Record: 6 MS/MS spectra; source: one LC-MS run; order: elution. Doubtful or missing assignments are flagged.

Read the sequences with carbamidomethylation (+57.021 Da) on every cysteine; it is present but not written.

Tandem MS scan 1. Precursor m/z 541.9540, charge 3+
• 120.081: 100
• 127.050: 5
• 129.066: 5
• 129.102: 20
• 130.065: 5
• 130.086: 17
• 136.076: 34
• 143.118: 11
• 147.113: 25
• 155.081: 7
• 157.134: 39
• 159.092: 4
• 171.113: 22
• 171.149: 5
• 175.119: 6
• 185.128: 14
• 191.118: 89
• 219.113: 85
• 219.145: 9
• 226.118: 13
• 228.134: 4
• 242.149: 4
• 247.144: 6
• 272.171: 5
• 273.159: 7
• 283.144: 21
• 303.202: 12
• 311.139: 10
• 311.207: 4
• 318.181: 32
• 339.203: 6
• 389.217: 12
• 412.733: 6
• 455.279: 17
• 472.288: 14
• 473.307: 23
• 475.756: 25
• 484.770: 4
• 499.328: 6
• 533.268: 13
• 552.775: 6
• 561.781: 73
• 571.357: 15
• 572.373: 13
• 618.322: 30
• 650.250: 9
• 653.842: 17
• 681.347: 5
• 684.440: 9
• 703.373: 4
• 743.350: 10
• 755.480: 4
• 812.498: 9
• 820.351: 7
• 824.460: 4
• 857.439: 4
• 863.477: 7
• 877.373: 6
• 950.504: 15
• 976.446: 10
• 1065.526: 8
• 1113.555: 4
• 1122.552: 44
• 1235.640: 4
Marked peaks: [(147.11, "y1"), (303.20, "y3"), (473.31, "y5"), (572.37, "y6"), (863.48, "y9"), (950.50, "y10"), (475.76, "y10++"), (1065.53, "y11"), (533.27, "y11++"), (1122.55, "y12"), (561.78, "y12++"), (1235.64, "y13"), (618.32, "y13++"), (653.84, "y14++"), (703.37, "y15++"), (219.11, "b2"), (318.18, "b3"), (389.22, "b4"), (129.10, "y1-H2O"), (130.09, "y1-NH3"), (552.78, "y12-H2O++"), (191.12, "a2"), (143.12, "int VA-CO"), (157.13, "int AI-CO"), (171.11, "int VA"), (185.13, "int AI"), (228.13, "int GLG"), (242.15, "int AIG"), (247.14, "int FV"), (120.08, "immonium F")]
Peptide call: AFVAIGDSN[Ammonia-loss]GHVGLGVK (0.70)

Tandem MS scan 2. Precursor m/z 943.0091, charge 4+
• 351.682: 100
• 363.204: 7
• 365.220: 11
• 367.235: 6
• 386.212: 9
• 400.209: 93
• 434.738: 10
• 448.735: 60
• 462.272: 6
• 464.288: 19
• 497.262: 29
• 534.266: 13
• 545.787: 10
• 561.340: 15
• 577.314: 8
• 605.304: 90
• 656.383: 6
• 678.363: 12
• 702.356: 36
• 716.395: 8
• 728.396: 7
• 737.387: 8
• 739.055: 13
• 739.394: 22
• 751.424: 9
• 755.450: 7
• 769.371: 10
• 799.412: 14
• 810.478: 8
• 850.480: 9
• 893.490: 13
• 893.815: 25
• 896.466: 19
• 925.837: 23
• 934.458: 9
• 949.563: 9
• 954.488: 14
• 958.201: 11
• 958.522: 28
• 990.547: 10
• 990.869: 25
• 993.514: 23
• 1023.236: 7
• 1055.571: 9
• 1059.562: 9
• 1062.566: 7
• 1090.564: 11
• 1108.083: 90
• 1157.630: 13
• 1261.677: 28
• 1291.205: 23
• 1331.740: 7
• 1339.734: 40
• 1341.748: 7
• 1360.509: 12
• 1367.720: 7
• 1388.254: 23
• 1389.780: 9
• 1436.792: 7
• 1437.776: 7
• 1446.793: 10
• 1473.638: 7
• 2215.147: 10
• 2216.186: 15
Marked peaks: [(737.39, "y6"), (850.48, "y7"), (1261.68, "y12"), (1389.78, "y13"), (1446.79, "y14"), (1059.56, "y21++"), (2215.15, "y22"), (1108.08, "y22++"), (739.06, "y22+++"), (1157.63, "y23++"), (1291.21, "y26++"), (1339.73, "y27++"), (893.49, "y27+++"), (1388.25, "y28++"), (925.84, "y28+++"), (1436.79, "y29++"), (958.20, "y29+++"), (990.55, "y30+++"), (534.27, "b7"), (605.30, "b8"), (702.36, "b9"), (799.41, "b10"), (896.47, "b11"), (993.51, "b12"), (1090.56, "b13"), (958.52, "y19-H2O++"), (577.31, "a8"), (363.20, "int APPP"), (365.22, "int PPAV"), (367.24, "int PAVV"), (462.27, "int PPPAV"), (464.29, "int PPAVV"), (561.34, "int PPPAVV"), (739.39, "y22+++ M+1")]
Peptide call: PAPGGPGAPPPPPPPAVVPPSAVTTDGKPATAALFSEINK isolated at M+1 (0.60) or APPGGPGAPPPPPPPAVVPPSAVTTDGKPATAALFSEINK isolated at M+1 (0.10)
The order of two neighbouring residues is in doubt.

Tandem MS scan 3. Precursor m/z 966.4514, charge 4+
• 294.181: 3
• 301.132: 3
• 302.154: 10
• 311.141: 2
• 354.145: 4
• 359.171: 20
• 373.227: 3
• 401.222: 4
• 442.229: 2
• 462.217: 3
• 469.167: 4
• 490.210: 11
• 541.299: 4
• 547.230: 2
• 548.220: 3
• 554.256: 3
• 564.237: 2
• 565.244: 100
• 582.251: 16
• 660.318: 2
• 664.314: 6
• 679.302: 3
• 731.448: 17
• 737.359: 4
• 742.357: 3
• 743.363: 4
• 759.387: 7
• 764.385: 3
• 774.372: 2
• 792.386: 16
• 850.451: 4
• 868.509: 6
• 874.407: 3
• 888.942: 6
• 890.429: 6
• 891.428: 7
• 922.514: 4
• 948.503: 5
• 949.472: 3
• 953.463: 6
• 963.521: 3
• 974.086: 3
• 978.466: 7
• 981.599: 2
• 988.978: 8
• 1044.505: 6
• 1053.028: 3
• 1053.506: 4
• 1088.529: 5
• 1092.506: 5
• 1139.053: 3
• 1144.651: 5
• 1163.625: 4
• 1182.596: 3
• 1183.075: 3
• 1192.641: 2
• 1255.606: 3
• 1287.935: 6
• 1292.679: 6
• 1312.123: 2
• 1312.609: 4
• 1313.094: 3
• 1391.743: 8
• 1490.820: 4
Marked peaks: [(294.18, "y2"), (731.45, "y6"), (868.51, "y7"), (981.60, "y8"), (1144.65, "y9"), (888.94, "y15++"), (953.46, "y16++"), (988.98, "y17++"), (1053.03, "y18++"), (1088.53, "y19++"), (1139.05, "y20++"), (1312.12, "y24++"), (354.15, "b3"), (469.17, "b4"), (582.25, "b5"), (679.30, "b6"), (792.39, "b7"), (978.47, "b8"), (1092.51, "b9"), (1044.51, "y18-NH3++"), (564.24, "b5-H2O"), (774.37, "b7-H2O"), (554.26, "a5"), (1287.94, "precursor+++"), (565.24, "b5-H2O M+1")]
Peptide call: SHEDLPIWNFDGSSTAQAEGCNSDVYLHPINIFK isolated at M+1 (0.98)

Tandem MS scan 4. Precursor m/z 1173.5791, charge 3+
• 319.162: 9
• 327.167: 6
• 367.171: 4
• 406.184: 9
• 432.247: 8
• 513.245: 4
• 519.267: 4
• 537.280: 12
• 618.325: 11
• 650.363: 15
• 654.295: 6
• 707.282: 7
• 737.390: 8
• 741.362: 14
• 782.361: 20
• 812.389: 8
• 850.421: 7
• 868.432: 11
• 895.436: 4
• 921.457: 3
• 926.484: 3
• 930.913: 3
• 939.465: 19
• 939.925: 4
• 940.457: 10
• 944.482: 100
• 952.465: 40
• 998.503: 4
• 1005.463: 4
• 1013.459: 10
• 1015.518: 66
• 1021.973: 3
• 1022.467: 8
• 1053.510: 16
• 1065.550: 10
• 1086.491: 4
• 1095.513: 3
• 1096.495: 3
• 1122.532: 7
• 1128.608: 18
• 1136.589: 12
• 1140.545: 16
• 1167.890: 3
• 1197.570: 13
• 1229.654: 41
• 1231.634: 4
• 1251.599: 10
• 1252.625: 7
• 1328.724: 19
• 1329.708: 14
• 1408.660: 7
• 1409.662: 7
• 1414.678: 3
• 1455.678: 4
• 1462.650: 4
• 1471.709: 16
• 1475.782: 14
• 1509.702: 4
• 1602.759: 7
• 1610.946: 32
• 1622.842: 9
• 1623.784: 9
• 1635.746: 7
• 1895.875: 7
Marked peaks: [(319.16, "y3"), (432.25, "y4"), (618.33, "y5"), (944.48, "y8"), (1015.52, "y9"), (1128.61, "y10"), (1229.65, "y11"), (1328.72, "y12"), (1475.78, "y13"), (1622.84, "y14"), (367.17, "b4"), (537.28, "b6"), (650.36, "b7"), (737.39, "b8"), (868.43, "b9"), (939.47, "b10"), (1053.51, "b11"), (1140.55, "b12"), (1197.57, "b13"), (1408.66, "b15"), (1509.70, "b16"), (1623.78, "b17"), (812.39, "b17++"), (1895.88, "b20"), (1021.97, "b21++"), (1095.51, "b22++"), (926.48, "y8-H2O"), (998.50, "y9-NH3"), (406.18, "b5-H2O"), (519.27, "b6-H2O"), (850.42, "b9-H2O"), (921.46, "b10-H2O"), (1122.53, "b12-H2O"), (939.93, "b20-NH3++"), (1013.46, "b21-NH3++"), (1086.49, "b22-H2O++"), (327.17, "int PTQ"), (513.25, "int PTQW"), (741.36, "int PTQWLD"), (1022.47, "b21++ M+1"), (1409.66, "b15 M+1")]
Peptide call: HTGAGILSMANSGPNTNGSQFFVTLAPTQWLDGK isolated at M+1 (0.99)

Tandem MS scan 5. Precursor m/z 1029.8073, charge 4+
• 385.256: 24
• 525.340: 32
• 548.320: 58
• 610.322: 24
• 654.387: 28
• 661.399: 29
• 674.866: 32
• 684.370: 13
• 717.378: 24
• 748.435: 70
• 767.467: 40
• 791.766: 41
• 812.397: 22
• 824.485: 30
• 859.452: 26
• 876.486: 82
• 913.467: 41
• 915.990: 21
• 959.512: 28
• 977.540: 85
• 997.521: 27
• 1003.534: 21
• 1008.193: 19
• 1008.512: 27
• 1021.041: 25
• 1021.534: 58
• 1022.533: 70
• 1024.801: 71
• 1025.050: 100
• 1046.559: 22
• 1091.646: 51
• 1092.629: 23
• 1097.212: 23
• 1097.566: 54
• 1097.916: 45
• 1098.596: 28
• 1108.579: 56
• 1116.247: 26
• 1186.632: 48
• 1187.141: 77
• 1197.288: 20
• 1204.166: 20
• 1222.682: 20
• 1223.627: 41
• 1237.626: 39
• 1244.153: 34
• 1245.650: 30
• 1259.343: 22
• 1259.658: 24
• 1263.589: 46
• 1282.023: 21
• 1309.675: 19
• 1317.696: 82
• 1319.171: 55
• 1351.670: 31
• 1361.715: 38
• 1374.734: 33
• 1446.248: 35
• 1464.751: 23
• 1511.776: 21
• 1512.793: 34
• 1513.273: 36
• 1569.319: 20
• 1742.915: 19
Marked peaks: [(385.26, "y3"), (548.32, "y4"), (661.40, "y5"), (748.44, "y6"), (876.49, "y7"), (977.54, "y8"), (1108.58, "y9"), (1237.63, "y10"), (1351.67, "y11"), (1464.75, "y12"), (959.51, "y16++"), (1186.63, "y20++"), (1244.15, "y21++"), (1317.70, "y22++"), (1446.25, "y25++"), (1511.78, "y26++"), (1008.19, "y26+++"), (1116.25, "y30+++"), (525.34, "b5"), (654.39, "b6"), (767.47, "b7"), (824.49, "b8"), (1091.65, "b11"), (1222.68, "b12"), (1098.60, "b21++"), (674.87, "b14-H2O++"), (1024.80, "precursor-NH3++++"), (1025.05, "precursor-NH3++++ M+1"), (1187.14, "y20++ M+1")]
Peptide call: KPLSVELGPGIMGSIFDGIQRPLKDINEMTQSIYIPR isolated at M+3 (0.99)

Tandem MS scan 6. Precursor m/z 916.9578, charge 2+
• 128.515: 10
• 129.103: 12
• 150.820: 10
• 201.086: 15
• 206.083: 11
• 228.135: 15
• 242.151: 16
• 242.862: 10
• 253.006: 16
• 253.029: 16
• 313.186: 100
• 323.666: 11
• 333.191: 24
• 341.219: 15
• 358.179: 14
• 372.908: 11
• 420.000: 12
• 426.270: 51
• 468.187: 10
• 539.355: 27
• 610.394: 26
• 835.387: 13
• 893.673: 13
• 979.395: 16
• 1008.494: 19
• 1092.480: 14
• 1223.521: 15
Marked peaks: [(333.19, "y2"), (979.40, "y8"), (1092.48, "y9"), (1223.52, "y10"), (313.19, "b3"), (426.27, "b4"), (539.36, "b5"), (610.39, "b6"), (129.10, "y1-H2O")]
Peptide call: [Carbamyl]-VLGILAMIDEGETDWK (0.40)

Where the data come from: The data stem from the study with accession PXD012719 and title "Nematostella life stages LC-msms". The sample material stems from Nematostella vectensis. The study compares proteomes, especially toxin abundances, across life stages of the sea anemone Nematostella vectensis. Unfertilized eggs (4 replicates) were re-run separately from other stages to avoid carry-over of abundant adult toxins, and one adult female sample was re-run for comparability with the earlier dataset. Digested with trypsin. Spectra were recorded on Q Exactive using HCD fragmentation.